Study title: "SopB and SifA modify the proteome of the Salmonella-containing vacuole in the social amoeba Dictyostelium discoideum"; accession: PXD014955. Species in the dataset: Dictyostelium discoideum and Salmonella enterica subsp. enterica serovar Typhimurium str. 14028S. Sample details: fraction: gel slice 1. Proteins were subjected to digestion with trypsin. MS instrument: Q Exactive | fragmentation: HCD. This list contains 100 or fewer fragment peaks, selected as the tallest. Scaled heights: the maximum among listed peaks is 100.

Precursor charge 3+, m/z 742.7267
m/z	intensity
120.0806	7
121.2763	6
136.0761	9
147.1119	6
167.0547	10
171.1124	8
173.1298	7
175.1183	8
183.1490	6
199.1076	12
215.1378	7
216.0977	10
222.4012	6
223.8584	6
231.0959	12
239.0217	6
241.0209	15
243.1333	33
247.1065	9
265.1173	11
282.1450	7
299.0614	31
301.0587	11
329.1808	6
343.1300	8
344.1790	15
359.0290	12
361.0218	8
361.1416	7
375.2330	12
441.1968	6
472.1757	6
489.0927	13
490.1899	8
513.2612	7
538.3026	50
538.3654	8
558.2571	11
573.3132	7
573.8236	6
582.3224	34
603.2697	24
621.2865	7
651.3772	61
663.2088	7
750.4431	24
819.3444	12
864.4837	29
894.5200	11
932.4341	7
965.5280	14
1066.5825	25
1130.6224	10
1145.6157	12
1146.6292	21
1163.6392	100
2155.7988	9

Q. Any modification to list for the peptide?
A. No, nothing to report.

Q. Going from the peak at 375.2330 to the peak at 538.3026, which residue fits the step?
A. Between the peaks lies a gap of 163.0696, matching tyrosine (Y), for which the residue mass is 163.0633.

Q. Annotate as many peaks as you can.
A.
- 175.1183: y1 +R
- 375.2330: y3 +VT
- 538.3026: y4 +Y
- 651.3772: y5 +L
- 750.4431: y6 +V
- 864.4837: y7 +N
- 965.5280: y8 +T
- 1066.5825: y9 +T
- 1163.6392: y10 +P
- 582.3224: y10++
- 621.2865: b5
- 1145.6157: y10-H2O
- 1146.6292: y10-NH3
- 573.3132: y10-H2O++
- 490.1899: b4-H2O
- 603.2697: b5-H2O
- 819.3444: b7-H2O
- 932.4341: b8-H2O
- 265.1173: a2
- 171.1124: int. PT-CO
- 199.1076: int. PT
- 215.1378: int. IE-CO
- 216.0977: int. TN
- 243.1333: int. IE
- 329.1808: int. TNI
- 513.2612: int. PTTNV
- 136.0761: Y immonium

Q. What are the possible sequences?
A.
- EYTNIESILPTTNVLYVTR (very high, 99%)